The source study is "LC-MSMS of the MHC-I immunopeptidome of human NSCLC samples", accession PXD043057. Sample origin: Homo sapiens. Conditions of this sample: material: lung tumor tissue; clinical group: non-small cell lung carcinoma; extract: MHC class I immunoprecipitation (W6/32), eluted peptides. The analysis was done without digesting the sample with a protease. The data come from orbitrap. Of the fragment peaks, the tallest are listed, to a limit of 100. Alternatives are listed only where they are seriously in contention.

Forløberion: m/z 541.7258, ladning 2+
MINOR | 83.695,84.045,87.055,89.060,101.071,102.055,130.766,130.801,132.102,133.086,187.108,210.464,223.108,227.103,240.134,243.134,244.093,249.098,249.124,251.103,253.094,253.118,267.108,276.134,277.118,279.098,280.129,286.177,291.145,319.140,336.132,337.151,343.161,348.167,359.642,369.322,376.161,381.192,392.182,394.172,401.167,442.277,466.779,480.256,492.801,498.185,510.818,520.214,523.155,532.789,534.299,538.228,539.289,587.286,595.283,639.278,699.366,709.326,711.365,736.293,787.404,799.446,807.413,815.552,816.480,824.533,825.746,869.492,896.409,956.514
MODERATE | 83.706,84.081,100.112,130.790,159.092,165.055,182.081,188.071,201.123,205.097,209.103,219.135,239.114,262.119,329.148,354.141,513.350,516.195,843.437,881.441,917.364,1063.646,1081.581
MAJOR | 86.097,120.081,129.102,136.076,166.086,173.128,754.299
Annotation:
- y1 +F, 166.086
- y2 +Y, 329.148
- b2 +TH, 239.114
- b3 +D, 354.141
- b5 +PS, 538.228
- b6 +T, 639.278
- b7 +D, 754.299
- b8 +Y, 917.364
- b3-18, 336.132
- b5-18, 520.214
- b7-18, 736.293
- int. DPST, 401.167
- F immonium, 120.081
- Y immonium, 136.076
Proposed peptide: THDPSTDYF
Estimated probability: 99%
Modifications: none | Matched intensity: 36% | Cleavages seen: 6 of 8 | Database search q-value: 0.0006 | Protein match: Zinc finger BED domain-containing protein 6 (ZBED6, P86452) | Protein positions: 488-496 | Protein's organism: Homo sapiens | Order taken from the database: T1-H2, P4-S5